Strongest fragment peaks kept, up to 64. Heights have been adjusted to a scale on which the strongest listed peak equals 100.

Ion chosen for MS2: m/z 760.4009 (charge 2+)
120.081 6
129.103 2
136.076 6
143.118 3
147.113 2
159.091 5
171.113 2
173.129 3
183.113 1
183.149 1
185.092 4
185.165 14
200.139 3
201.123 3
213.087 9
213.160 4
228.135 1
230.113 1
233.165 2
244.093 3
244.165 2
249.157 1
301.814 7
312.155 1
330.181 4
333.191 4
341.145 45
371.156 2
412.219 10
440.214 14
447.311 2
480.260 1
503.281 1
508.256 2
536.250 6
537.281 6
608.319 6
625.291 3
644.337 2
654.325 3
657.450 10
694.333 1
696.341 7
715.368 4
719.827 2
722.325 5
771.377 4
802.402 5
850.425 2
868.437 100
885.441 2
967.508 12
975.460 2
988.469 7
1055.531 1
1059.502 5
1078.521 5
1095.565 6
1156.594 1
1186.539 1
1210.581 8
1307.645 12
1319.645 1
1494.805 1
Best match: LVPDQVPYAGFWK [confident]
Chemical formula: C75H106N16O18
Precursor mass error: +0.1 ppm
Matched intensity: 74%
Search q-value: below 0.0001
Source protein: BSD domain-containing protein (SMACR_06329, A0A8S8ZWI4)
Position in protein: 297-309
Organism: Sordaria macrospora
Measured neutral mass: 1518.787 Da
Stretches of unproven order: L1-V2
Ion assignments:
ion	m/z
y7	868.44
int(PDQ)	341.15
a2	185.17
int(VPDQ)	440.21
y11	1307.65
y8	967.51
int(PD)	213.09
y10	1210.58
y4	537.28
int(PYAGF)	536.25
y5	608.32
imm(Y)	136.08
y9	1095.57
imm(F)	120.08
int(PYAGFW)	722.33
imm(W)	159.09
y2	333.19
b2	213.16
int(PD-CO)	185.09
y6	771.38
y11++	654.33
int(DQ)	244.09
int(QV-CO)	200.14
y1-H2O	129.10
y1	147.11
int(QV)	228.14
y3	480.26
int(VPD)	312.16

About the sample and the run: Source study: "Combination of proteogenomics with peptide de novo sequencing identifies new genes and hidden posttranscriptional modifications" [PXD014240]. Species: Sordaria macrospora. Sample conditions: strain: R19027 (wild type); genotype: wild type; genome: PRJNA391581; material: mycelium; time: 7 days; medium: BMM liquid medium; method: trypsin digestion, pH 8. Digested with trypsin.